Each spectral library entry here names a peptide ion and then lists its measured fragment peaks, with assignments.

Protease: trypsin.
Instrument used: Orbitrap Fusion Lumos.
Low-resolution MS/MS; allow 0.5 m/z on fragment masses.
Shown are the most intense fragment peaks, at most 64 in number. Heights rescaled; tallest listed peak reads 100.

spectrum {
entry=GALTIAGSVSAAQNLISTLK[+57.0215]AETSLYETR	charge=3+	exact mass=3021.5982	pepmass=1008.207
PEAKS
peak 1555.8 100 "y13"
peak 1248.9 91 "y23++"
peak 1127.3 80 "y20++"
peak 1284.4 73 "y24++"
peak 1668.9 50 "y14"
peak 1254.7 42 "y10"
peak 1468.8 34 "y12"
peak 1048.0 28 "y18++"
peak 1220.8 27
peak 1367.7 25 "y11"
peak 325.2 25 "b4-H2O"
peak 1276.0 24
peak 1341.0 23 "y25++"
peak 1296.5 22
peak 1896.1 22 "y16"
peak 343.3 21 "b4"
peak 1069.7 21 "y9"
peak 1176.9 19 "y21++"
peak 1270.5 18
peak 996.9 17
peak 1082.7 17
peak 1012.8 16 "y17++"
peak 1782.0 16 "y15"
peak 1003.7 16 "y17-H2O++"
peak 1136.1 16
peak 1391.4 15 "y26++"
peak 1239.6 15
peak 768.4 14 "y6"
peak 438.3 14 "b5-H2O"
peak 1181.5 13
peak 396.3 13
peak 1101.3 12
peak 778.5 12
peak 455.3 12
peak 1223.8 12
peak 870.4 12
peak 963.7 12
peak 1156.6 12
peak 1192.8 12
peak 568.4 12 "y4"
peak 998.6 11 "y8"
peak 483.2 11
peak 948.7 11 "y16++"
peak 629.4 11
peak 1144.9 11
peak 1075.4 11
peak 1118.8 11
peak 1262.5 11
peak 596.1 11
peak 511.3 11
peak 1167.7 10 "y21-H2O++"
peak 976.4 10
peak 611.4 10
peak 835.5 10
peak 695.5 10
peak 501.6 10
peak 1086.1 10
peak 410.3 10
peak 1207.8 9
peak 640.5 9
peak 1054.6 9
peak 1331.8 9 "y25-H2O++"
peak 1018.1 9
peak 276.1 9 "y2"
}
Match probability: 0.85
Other contenders: GALTIAGSVSAAQNLISTLKAE[+57.0215]TSLYETR, 0.05

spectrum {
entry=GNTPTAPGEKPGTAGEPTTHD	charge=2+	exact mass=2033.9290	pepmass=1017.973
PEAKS
peak 1493.7 100 "y15"
peak 1082.5 57 "y11"
peak 882.2 34 "y18++"
peak 570.3 26 "y5"
peak 747.6 20 "y15++"
peak 1009.2 18 "parent-H2O++"
peak 1465.7 18 "b16"
peak 524.3 17 "b6-H2O"
peak 924.5 16
peak 1762.9 14 "y18"
peak 1475.7 13 "y15-H2O"
peak 271.1 12 "y2"
peak 1210.6 11 "y12"
peak 412.3 11
peak 738.5 9 "y15-H2O++"
peak 1564.8 9 "y16"
peak 1396.8 9 "y14"
peak 681.3 8 "y6-H2O"
peak 1193.6 8 "y12-NH3"
peak 932.8 8
peak 1360.6 8
peak 525.2 7
peak 506.2 7
peak 372.2 6 "y3"
peak 1665.8 6 "y17"
peak 1064.6 6 "y11-H2O"
peak 783.5 6
peak 827.4 6 "y8"
peak 873.1 6
peak 756.4 6 "y7"
peak 1223.7 6
peak 782.8 5 "y16++"
peak 1378.7 5 "y14-H2O"
peak 985.5 5 "y10"
peak 949.5 5
peak 542.3 5 "b6"
peak 1448.8 5 "b16-NH3"
peak 1746.9 4 "b19-H2O"
peak 1000.4 4
peak 507.2 4
peak 1764.8 4 "b19"
peak 273.2 4 "b3"
peak 1339.7 4 "y13"
peak 252.2 4
peak 284.2 3
peak 995.6 3
peak 1663.9 3 "b18"
peak 825.5 3 "b9"
peak 453.2 3 "b5-H2O"
peak 553.3 3 "y5-NH3"
peak 928.5 3 "y9"
peak 437.3 3
peak 953.5 3 "b10"
peak 496.3 3
peak 1205.7 3
peak 807.5 3 "b9-H2O"
peak 951.6 3
peak 1279.7 3 "b14"
peak 483.3 3
peak 795.4 3
peak 270.2 3
peak 1431.8 2
peak 1646.8 2 "b18-NH3"
peak 923.6 2
}
Match probability: 0.99

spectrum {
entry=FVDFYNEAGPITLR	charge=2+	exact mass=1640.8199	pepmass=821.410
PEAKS
peak 970.6 100 "y9"
peak 1395.8 98 "y12"
peak 1133.6 86 "y10"
peak 727.5 64 "y7"
peak 656.5 51 "y6"
peak 1280.7 43 "y11"
peak 856.5 38 "y8"
peak 362.2 35 "b3"
peak 219.2 23 "a2"
peak 599.4 17 "y5"
peak 247.2 12 "b2"
peak 953.6 12 "y9-NH3"
peak 481.3 11 "a4"
peak 1378.7 11 "y12-NH3"
peak 949.6 10
peak 389.3 9 "y3"
peak 1116.6 9 "y10-NH3"
peak 426.2 6
peak 509.3 6 "b4"
peak 838.5 6 "y8-H2O"
peak 639.4 5 "y6-NH3"
peak 669.4 5
peak 235.2 5
peak 1144.6 5
peak 263.1 5
peak 175.2 5 "y1"
peak 981.7 5
peak 288.3 4 "y2"
peak 1505.7 4
peak 1493.8 4
peak 1017.7 4
peak 1263.7 4 "y11-NH3"
peak 311.3 4
peak 480.3 4
peak 525.3 4
peak 644.4 4 "a5"
peak 283.2 4
peak 464.3 3
peak 951.5 3
peak 915.5 3 "b7"
peak 723.3 3
peak 582.3 3 "y5-NH3"
peak 636.4 3
peak 710.6 3
peak 626.4 3
peak 771.5 3
peak 1377.8 3 "y12-H2O"
peak 752.4 3
peak 573.3 3
peak 577.3 3
peak 316.2 3
peak 672.3 3 "b5"
peak 911.6 3
peak 554.3 3
peak 768.4 3 "b6-H2O"
peak 1001.6 3
peak 337.3 3
peak 746.3 3
peak 933.6 3
peak 372.2 3 "y3-NH3"
peak 407.2 3
peak 365.3 2
peak 278.2 2
peak 652.3 2
}
Match probability: 0.90

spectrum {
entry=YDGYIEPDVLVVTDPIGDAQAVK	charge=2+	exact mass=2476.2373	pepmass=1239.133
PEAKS
peak 898.6 100 "y9"
peak 1737.0 79 "y17"
peak 1213.7 49 "y12"
peak 1114.7 37 "y11"
peak 1312.8 32 "y13"
peak 1425.9 30 "y14"
peak 1743.0 30
peak 471.4 22 "a4"
peak 336.4 18 "b3"
peak 1013.6 18 "y10"
peak 688.5 16 "y7"
peak 1866.0 15 "y18"
peak 516.4 12 "y5"
peak 524.5 12
peak 499.3 11 "b4"
peak 425.4 10
peak 312.5 10
peak 653.5 10
peak 1524.9 9 "y15"
peak 752.5 9
peak 584.4 9 "a5"
peak 449.4 8
peak 968.6 8
peak 582.4 8
peak 453.3 7
peak 1848.0 7 "y18-H2O"
peak 839.6 7
peak 741.4 7 "b6"
peak 623.5 6
peak 1017.6 6
peak 1052.6 6 "b9"
peak 536.4 6
peak 628.4 6
peak 600.4 6
peak 578.4 6
peak 713.4 6 "a6"
peak 554.4 5
peak 1714.9 5
peak 1346.8 5 "b12-NH3"
peak 1067.6 5
peak 1718.9 5
peak 1165.7 5 "b10"
peak 1639.9 5 "y16"
peak 869.5 5
peak 696.5 5
peak 880.6 5 "y9-H2O"
peak 423.3 5
peak 635.5 5
peak 612.4 5 "b5"
peak 724.5 4
peak 454.3 4
peak 395.4 4
peak 447.3 4
peak 383.4 4
peak 1979.1 4 "y19"
peak 631.5 4 "y6"
peak 1247.7 4 "b11-NH3"
peak 1221.8 4
peak 768.5 4
peak 496.5 4
peak 567.4 4
peak 1590.9 4
peak 465.3 4
peak 1546.9 4
}
Match probability: 0.90